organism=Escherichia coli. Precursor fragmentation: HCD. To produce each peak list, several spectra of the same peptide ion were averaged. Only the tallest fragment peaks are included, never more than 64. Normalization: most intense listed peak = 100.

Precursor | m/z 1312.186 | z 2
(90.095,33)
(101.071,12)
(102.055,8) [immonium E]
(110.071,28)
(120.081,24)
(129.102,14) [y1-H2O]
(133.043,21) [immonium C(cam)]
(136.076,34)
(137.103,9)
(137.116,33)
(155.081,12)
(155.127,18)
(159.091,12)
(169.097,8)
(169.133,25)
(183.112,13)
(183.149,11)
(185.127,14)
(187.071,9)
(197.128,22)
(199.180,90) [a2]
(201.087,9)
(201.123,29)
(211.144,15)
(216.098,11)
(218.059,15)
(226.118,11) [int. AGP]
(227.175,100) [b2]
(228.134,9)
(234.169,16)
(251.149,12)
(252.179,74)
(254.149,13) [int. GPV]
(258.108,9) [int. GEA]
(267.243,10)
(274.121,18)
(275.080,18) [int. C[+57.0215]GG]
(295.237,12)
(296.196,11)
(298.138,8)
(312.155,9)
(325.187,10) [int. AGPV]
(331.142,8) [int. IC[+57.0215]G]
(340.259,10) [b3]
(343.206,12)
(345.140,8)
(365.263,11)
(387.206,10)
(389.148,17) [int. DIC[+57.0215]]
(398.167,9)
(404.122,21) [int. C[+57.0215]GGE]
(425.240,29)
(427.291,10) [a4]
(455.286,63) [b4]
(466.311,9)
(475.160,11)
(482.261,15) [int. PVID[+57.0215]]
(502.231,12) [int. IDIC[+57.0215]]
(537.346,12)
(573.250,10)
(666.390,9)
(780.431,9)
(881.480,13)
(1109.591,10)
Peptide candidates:
1. LLIDIC[+57.0215]GGEAGPVID[+57.0215]ITNE[+57.0215]ATLPK 20%
2. LLIDIC[+57.0215]GGE[+57.0215]AGPVIDITNE[+57.0215]ATLPK 20%
3. LLIDIC[+57.0215]GGE[+57.0215]AGPVID[+57.0215]ITNEATLPK 15%
4. other 45%
These differ only in where the modification sits.